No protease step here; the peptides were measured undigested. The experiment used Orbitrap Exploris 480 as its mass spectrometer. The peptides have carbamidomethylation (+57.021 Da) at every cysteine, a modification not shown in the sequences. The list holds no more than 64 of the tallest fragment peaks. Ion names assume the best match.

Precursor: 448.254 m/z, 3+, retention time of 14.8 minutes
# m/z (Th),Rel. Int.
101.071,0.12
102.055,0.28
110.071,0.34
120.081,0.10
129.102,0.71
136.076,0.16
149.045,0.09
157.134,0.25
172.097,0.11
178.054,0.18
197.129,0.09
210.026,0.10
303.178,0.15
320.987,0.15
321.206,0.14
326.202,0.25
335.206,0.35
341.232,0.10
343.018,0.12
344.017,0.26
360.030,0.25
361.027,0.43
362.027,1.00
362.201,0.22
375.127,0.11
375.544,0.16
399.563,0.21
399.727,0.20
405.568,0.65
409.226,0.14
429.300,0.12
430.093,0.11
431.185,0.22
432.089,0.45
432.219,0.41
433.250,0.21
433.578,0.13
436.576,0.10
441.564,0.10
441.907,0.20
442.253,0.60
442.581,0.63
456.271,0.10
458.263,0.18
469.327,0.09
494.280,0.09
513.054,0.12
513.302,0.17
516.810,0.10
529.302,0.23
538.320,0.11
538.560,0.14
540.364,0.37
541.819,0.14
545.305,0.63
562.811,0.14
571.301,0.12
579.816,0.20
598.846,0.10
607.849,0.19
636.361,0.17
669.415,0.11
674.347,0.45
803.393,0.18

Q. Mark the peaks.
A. 303.178 = y2; 432.219 = y3; 545.305 = y4; 674.347 = y5; 803.393 = y6; 579.816 = y9 2+; 636.361 = y10 2+; 341.232 = b3; 540.364 = b5; 669.415 = b6; 335.206 = b6 2+; 399.727 = b7 2+; 456.271 = b8 2+; 598.846 = b10 2+; 571.301 = y9-NH3 2+; 326.202 = b6-H2O 2+; 157.134 = a2; 442.253 = precursor-H2O 3+; 442.581 = precursor-NH3 3+; 469.327 = LRAK internal; 101.071 = Imm-Q; 102.055 = Imm-E

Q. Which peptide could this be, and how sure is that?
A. ALRAKEELERQ
Certainty: high
Also possible: nothing close

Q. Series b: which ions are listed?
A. b3, b5, b6, b7, b8 and b10.

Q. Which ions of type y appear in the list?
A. y2, y3, y4, y5, y6, y9 and y10.

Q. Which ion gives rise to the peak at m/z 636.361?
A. The ion at m/z 636.361 is y10 2+, corresponding to the last 10 residues (LRAKEELERQ), charge 2+.

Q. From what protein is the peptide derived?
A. Ezrin (EZR, P15311), residues 396 to 406.